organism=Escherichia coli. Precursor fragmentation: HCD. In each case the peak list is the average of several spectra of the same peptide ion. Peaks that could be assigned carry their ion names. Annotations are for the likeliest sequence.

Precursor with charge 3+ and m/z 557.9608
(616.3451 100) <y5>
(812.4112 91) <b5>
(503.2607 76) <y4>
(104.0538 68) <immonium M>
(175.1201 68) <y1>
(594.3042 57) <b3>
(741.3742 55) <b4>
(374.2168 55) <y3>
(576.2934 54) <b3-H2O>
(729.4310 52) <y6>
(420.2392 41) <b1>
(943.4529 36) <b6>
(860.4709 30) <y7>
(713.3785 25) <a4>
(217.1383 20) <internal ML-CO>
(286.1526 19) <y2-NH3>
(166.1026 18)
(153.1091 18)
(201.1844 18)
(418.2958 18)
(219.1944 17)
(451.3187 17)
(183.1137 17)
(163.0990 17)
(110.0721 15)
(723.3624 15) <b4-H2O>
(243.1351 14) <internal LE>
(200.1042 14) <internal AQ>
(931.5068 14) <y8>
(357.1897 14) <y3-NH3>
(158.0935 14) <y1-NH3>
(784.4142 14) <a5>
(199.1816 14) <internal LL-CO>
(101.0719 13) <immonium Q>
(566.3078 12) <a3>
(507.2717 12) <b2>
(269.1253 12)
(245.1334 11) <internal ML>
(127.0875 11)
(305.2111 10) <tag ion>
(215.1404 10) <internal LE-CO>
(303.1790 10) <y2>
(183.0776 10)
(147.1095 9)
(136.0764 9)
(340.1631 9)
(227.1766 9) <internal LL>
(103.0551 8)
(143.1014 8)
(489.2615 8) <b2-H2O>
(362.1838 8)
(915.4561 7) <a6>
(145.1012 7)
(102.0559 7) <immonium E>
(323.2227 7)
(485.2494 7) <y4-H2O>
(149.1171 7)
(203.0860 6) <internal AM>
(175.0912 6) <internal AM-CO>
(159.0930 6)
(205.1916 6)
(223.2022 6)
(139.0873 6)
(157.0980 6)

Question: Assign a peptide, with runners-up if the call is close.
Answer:
  [iTRAQ8plex]-DSSFAMLLEAQR (confidence 0.99)

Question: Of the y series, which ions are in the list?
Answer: y1, y2, y3, y4, y5, y6, y7 and y8.

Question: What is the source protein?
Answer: Glutathione synthetase (gshB, P04425), residues 19 to 30.

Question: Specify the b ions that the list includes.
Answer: b1, b2, b3, b4, b5 and b6.